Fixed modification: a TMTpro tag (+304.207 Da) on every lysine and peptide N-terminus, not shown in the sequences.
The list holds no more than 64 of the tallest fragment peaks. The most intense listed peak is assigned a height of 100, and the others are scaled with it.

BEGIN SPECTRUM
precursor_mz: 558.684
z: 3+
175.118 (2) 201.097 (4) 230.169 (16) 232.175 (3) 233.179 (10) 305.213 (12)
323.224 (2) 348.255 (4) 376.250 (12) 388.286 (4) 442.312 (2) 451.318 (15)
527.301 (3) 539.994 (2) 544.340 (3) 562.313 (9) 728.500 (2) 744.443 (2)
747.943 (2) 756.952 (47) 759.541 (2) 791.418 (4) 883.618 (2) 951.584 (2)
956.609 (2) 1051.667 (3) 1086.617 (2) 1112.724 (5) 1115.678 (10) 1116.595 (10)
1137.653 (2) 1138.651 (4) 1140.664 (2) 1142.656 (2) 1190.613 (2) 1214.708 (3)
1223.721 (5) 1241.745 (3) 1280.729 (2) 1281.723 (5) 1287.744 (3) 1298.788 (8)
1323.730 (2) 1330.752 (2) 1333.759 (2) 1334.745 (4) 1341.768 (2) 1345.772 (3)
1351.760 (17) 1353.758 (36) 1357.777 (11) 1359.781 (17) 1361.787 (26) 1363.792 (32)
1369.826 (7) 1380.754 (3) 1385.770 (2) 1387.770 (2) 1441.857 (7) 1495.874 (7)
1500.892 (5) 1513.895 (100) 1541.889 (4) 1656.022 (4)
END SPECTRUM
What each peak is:
- 451.318: y1
- 376.250: b1
- 305.213: whole tag
- 562.313: b3
- 1298.788: y6
- 1112.724: y4
- 1223.721: b6
- 791.418: b5
- 348.255: a1
- 883.618: y2
- 442.312: y2(2+)
Likeliest peptide: AGETQKK
Conf.: 90%
Modified residues: only the fixed ones
Molecular formula: C55[13C]21H131N13[15N]6O21
Backbone bonds with an ion: 4 of 6
Species: Mus musculus
Measured neutral mass: 1673.030 Da

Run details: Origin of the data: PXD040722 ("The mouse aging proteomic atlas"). The sample was sourced from Mus musculus. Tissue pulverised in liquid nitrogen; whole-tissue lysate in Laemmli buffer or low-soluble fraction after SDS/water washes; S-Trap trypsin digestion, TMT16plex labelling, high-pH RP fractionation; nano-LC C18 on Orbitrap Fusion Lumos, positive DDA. Sample conditions: strain: C57BL/6J; genotype: wild type; mixed in run: ages 6, 15, 24 and 30 months. The protease used was trypsin. The experiment used Orbitrap Fusion Lumos as its mass spectrometer.